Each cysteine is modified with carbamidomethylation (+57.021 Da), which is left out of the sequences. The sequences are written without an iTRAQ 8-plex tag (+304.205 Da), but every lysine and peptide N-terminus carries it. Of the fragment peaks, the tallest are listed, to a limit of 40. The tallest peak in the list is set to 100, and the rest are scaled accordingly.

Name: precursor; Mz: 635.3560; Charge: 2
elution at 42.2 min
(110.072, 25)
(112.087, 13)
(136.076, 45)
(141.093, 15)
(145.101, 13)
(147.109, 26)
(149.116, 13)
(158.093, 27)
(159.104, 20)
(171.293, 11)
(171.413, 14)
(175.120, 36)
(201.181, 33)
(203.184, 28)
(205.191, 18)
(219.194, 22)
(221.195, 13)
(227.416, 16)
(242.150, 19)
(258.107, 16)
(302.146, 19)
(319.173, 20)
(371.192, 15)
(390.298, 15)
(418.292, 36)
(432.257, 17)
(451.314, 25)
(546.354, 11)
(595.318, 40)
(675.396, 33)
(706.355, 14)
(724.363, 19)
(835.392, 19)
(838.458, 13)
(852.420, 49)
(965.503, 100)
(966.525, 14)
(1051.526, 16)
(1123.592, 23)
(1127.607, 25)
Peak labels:
175.120	y1
319.173	y3
432.257	y4
595.318	y5
724.363	y6
852.420	y7
418.292	b1
546.354	b2
675.396	b3
838.458	b4
158.093	y1-NH3
302.146	y3-NH3
706.355	y6-H2O
835.392	y7-NH3
390.298	a1
258.107	int(QE)
112.087	imm(R-NH3)
136.076	imm(Y)
Peptide candidates:
- LQEYLSGR - 99%
Mods: only the fixed ones; Theoretical neutral mass: 1268.7032 Da; Protein's organism: Capra hircus; Observed mass: 1268.697 Da

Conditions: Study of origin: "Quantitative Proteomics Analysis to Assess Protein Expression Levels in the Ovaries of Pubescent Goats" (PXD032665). The sample was sourced from Capra hircus. Ovarian proteins extracted, trypsin digested, iTRAQ labelled and pooled; Easy-nLC 1200 C18 nano-LC (60 min gradient) coupled to Orbitrap Exploris 480, nano-ESI positive, data-dependent acquisition with HCD. Sample conditions: strain: Anhui white goat; material: ovary; itraq mix: prepubertal and pubertal ovaries. Digestion of the proteins employed trypsin.